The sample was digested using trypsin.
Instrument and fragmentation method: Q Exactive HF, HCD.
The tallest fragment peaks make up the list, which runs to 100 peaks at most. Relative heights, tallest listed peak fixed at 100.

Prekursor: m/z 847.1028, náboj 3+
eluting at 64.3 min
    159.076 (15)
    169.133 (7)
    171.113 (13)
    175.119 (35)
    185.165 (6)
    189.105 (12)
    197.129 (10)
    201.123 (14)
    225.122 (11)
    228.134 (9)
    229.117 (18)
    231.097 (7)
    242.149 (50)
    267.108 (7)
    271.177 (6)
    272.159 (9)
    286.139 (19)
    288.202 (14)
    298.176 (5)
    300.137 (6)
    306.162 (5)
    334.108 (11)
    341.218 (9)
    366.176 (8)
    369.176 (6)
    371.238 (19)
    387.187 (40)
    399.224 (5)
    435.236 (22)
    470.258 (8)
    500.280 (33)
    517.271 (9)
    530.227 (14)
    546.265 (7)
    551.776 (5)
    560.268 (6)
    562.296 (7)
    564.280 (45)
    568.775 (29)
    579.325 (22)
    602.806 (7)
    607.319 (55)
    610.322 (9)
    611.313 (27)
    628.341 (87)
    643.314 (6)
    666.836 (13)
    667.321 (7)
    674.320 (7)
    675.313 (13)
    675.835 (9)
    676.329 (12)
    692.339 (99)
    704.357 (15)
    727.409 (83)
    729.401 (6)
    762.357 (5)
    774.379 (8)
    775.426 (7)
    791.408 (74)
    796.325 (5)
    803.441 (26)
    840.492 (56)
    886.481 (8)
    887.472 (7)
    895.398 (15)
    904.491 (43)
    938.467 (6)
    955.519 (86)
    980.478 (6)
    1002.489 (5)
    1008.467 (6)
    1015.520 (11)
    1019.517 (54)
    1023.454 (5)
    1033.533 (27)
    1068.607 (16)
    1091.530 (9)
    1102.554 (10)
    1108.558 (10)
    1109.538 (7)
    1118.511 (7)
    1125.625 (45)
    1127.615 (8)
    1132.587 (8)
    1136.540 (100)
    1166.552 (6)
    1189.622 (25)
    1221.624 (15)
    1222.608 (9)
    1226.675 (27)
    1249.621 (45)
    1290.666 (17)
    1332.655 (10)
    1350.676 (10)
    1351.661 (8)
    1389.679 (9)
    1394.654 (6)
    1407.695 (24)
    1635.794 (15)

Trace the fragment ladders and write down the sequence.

Precursor (3+) at m/z 847.1028: neutral mass 2538.287 Da.

y series, read from the C-terminus, starting from water plus a proton (19.018):
y1 175.119: +156.101 = R
y2 288.202: +113.083 = L/I
y3 435.236: +147.034 = M(+15.99)
y4 564.280: +129.044 = E
y5 692.339: +128.059 = Q
y6 791.408: +99.069 = V
y8 1019.517: +228.109 = a gap consistent with D + L/I, or E + V, or M + P
y9 1132.587: +113.070 = L/I
y10 1189.622: +57.035 = G
y11 1290.666: +101.044 = T
Intact peptide (MH+) less the final y ion: 1248.63 = an unread stretch

b series, read from the N-terminus, starting from a proton (1.007):
b2 242.149: +241.142 = a gap consistent with L/I + Q
b3 341.218: +99.069 = V
b4 470.258: +129.040 = E
b5 607.319: +137.061 = H
b7 803.441: +196.122 = a gap consistent with P + V
b8 904.491: +101.050 = T
b9 1033.533: +129.042 = E
b10 1136.540: +103.007 = C
b11 1249.621: +113.081 = L/I
b12 1350.676: +101.055 = T
b13 1407.695: +57.019 = G
b15 1635.794: +228.099 = a gap consistent with D + L/I, or E + V, or M + P, or N + N

b 1635.794 plus y 1019.517 differs from the neutral mass plus two protons by 115.01 = D
b 1635.794 plus y 791.408 differs from the neutral mass plus two protons by 113.10 = L/I

Reading, N- to C-terminus: [241.142]VEH[196.122]TECLTGLDLVQEM[+15.9949]LR (unresolved stretches are given as masses). I and L are not distinguished.

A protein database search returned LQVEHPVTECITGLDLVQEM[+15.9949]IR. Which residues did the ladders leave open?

LQ accounts for the 241.142 gap (calc. 241.143).
PV accounts for the 196.122 gap (calc. 196.121).
Its calculated mass is 2538.282 Da, and the precursor gives 2538.287.

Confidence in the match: 99%
Annotation: 175.119 (y1), 288.202 (y2), 435.236 (y3), 564.280 (y4), 692.339 (y5), 791.408 (y6), 1019.517 (y8), 1132.587 (y9), 1189.622 (y10), 1290.666 (y11), 242.149 (b2), 341.218 (b3), 470.258 (b4), 607.319 (b5), 803.441 (b7), 904.491 (b8), 1033.533 (b9), 517.271 (b9^2+), 1136.540 (b10), 568.775 (b10^2+), 1249.621 (b11), 1350.676 (b12), 675.835 (b12^2+), 1407.695 (b13), 704.357 (b13^2+), 1635.794 (b15), 271.177 (y2-NH3), 371.238 (y3-CH4SO), 500.280 (y4-CH4SO), 546.265 (y4-H2O), 628.341 (y5-CH4SO), 674.320 (y5-H2O), 675.313 (y5-NH3), 727.409 (y6-CH4SO), 774.379 (y6-NH3), 840.492 (y7-CH4SO), 955.519 (y8-CH4SO), 1002.489 (y8-NH3), 1068.607 (y9-CH4SO), 1125.625 (y10-CH4SO), 1226.675 (y11-CH4SO), 1091.530 (y19-NH3^2+), 225.122 (b2-NH3), 886.481 (b8-H2O), 887.472 (b8-NH3), 1015.520 (b9-H2O), 1332.655 (b12-H2O), 666.836 (b12-H2O^2+), 667.321 (b12-NH3^2+), 1389.679 (b13-H2O), 579.325 (a5), 1221.624 (a11), 159.076 (int. TG), 169.133 (int. PV-CO), 171.113 (int. GL), 197.129 (int. PV), 201.123 (int. VT), 228.134 (int. QV), 229.117 (int. VE), 231.097 (int. TE), 267.108 (int. EH), 272.159 (int. ITG), 286.139 (int. GLD), 298.176 (int. PVT), 334.108 (int. TEC), 366.176 (int. VEH), 387.187 (int. TGLD), 399.224 (int. GLDL), 530.227 (int. PVTEC), 643.314 (int. PVTECI)